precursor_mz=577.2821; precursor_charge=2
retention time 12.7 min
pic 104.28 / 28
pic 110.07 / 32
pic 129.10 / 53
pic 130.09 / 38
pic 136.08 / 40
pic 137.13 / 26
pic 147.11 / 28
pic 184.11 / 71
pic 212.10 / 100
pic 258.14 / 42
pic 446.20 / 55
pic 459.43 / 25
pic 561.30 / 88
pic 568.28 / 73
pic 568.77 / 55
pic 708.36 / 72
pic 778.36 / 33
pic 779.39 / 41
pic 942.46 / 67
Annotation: b2 212.10; y6 561.30; precursor-H2O++ 568.28; y7 708.36; a2 184.11; y9 942.46; precursor-NH3++ 568.77; b4 446.20; y1-H2O 129.10; y2-NH3 258.14; y8 779.39; imm. Y 136.08; y1-NH3 130.09; b8 778.36; y1 147.11
First choice: QT[Dehydrated]YAFGAGTQK, 90%
Modified residues: dehydration on T2; Bond coverage: 6 of 10; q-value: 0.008; From protein: Butyryl-CoA:acetate CoA-transferase (CPZ25_020360, A0A4P9CD14); Position in protein: 274-284; Neutral mass: 1152.550 Da; Order not fixed by the main ion series: Q1-T2, G6-G8, T9-Q10

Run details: The sample was obtained from Eubacterium maltosivorans. Recorded for this sample: material: cells; medium: basal medium with 2.5 g/L peptone and 2.5 g/L yeast extract; time: late exponential phase. The proteins had been digested by trypsin. Acquisition details: instrument Orbitrap Exploris 480, fragmentation HCD.